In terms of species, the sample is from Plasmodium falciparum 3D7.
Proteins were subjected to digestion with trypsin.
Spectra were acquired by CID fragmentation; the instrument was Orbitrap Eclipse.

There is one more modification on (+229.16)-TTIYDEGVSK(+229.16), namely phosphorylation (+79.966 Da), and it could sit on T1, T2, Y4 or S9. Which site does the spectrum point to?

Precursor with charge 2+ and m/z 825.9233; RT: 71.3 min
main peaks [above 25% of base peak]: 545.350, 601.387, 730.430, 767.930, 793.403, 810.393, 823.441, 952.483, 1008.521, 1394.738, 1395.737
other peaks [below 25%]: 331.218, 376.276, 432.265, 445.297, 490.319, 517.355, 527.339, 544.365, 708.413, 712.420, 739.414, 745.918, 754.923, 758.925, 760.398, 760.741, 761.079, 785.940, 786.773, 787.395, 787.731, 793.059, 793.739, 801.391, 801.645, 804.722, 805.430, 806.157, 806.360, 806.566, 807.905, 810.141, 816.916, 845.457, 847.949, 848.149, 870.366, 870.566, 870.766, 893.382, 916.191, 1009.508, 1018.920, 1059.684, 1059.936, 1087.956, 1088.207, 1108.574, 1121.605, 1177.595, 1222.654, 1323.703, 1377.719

What is seen for b4 at 708.413, b5 at 823.441 and b6 at 952.483 fits S9 and does not fit Y4. A modification at S9 accounts for b4 at 708.413, b5 at 823.441 and b6 at 952.483, whereas one at T2 does not. Fits S9, not T1: b4 at 708.413, b5 at 823.441 and b6 at 952.483. The modification lies on S9, hence (+229.16)-TTIYDEGVS(+79.97)K(+229.16).

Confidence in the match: 0.99
Labelled peaks:
331.218: b1
376.276: y1
432.265: b2
445.297: y2-H3PO4
517.355: a3
527.339: b3-H2O
544.365: y3-H3PO4
545.350: b3
601.387: y4-H3PO4
708.413: b4
730.430: y5-H3PO4
805.430: b5-H2O
810.393: y5-H2O
816.916: precursor-H2O++
823.441: b5
845.457: y6-H3PO4
952.483: b6
1008.521: y7-H3PO4
1009.508: b7
1108.574: b8
1121.605: y8-H3PO4
1177.595: b9-H3PO4
1222.654: y9-H3PO4